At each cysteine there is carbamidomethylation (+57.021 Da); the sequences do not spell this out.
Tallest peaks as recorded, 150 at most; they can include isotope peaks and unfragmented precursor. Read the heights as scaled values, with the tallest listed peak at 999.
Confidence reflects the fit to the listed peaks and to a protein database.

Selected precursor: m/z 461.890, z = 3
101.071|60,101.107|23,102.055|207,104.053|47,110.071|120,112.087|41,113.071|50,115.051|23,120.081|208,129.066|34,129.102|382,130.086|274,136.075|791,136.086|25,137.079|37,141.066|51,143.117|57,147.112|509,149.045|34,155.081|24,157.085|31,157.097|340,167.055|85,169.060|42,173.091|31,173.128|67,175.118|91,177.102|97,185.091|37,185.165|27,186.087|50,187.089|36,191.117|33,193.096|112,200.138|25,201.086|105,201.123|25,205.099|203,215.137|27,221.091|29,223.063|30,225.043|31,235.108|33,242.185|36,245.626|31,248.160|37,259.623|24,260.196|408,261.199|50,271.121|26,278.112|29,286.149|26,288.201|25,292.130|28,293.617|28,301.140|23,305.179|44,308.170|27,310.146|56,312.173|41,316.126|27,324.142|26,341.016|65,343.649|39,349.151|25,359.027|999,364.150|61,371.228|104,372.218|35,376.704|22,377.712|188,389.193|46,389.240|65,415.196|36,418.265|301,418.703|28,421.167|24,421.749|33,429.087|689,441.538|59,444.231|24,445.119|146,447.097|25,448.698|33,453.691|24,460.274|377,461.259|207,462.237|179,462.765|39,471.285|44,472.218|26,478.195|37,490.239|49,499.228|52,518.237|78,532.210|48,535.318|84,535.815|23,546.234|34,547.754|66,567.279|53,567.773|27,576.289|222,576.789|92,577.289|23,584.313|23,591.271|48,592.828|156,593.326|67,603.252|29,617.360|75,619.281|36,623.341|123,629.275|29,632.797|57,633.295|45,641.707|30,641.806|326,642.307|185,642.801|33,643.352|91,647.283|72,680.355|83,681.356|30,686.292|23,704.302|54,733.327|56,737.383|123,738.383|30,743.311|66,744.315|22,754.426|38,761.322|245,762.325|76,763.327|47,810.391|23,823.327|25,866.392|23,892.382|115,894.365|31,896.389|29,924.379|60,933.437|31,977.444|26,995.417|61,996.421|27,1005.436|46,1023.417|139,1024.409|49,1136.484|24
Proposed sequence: TMREEGGYAEIK (99%)
Modifications: none
Formula: C58H94N16O21S
Calculated mass: 1382.6500 Da
Intensity explained: 51%
Bonds covered: 11 of 11
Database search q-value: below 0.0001
Residues whose order the peaks leave open: none
Fragment matches:
101.107 → imm(K)
102.055 → imm(E)
104.053 → imm(M)
112.087 → imm(R-NH3)
115.051 → internal GG
129.102 → y1-H2O
130.086 → y1-NH3
136.075 → imm(Y)
137.079 → imm(Y) isotope
147.112 → y1
173.091 → internal AE-CO
193.096 → internal GY-CO
201.086 → internal AE
205.099 → a2
221.091 → internal GY
235.108 → internal YA
242.185 → y2-H2O
259.623 → b4++
260.196 → y2
261.199 → y2 isotope
278.112 → internal GGY
286.149 → internal RE
292.130 → internal GYA
312.173 → y5++
324.142 → b5++
343.649 → b6-H2O++
349.151 → internal GGYA
364.150 → internal YAE
371.228 → y3-H2O
372.218 → y3-NH3
389.193 → b3
389.240 → y3
453.691 → b8-H2O++
460.274 → y4
490.239 → a4
518.237 → b4
546.234 → internal MREE
567.279 → y10-H2O++
567.773 → y10-NH3++
576.289 → y10++
576.789 → y10++ isotope
577.289 → y10++ 2nd isotope
619.281 → b11++
623.341 → y5
629.275 → b5-H2O
632.797 → y11-H2O++
633.295 → y11-H2O++ isotope
641.806 → y11++
642.307 → y11++ isotope
647.283 → b5
680.355 → y6
681.356 → y6 isotope
686.292 → b6-H2O
704.302 → b6
733.327 → a7
737.383 → y7
738.383 → y7 isotope
743.311 → b7-H2O
744.315 → b7-H2O isotope
761.322 → b7
762.325 → b7 isotope
763.327 → b7 2nd isotope
896.389 → a8
924.379 → b8
977.444 → y9-H2O
995.417 → b9
996.421 → b9 isotope

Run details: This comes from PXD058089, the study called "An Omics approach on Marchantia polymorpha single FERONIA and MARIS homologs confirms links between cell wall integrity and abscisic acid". Sample organism: Marchantia polymorpha. Sample conditions: run type: fraction series; material: thallus with rhizoids; pooled conditions: Tak-1, Tak-2, Mpfer-1, Mpmri-1; extract: strong cation exchange fractionation; fraction: SCX fraction 8. Cleaved with trypsin. Measured on Q Exactive Plus (HCD).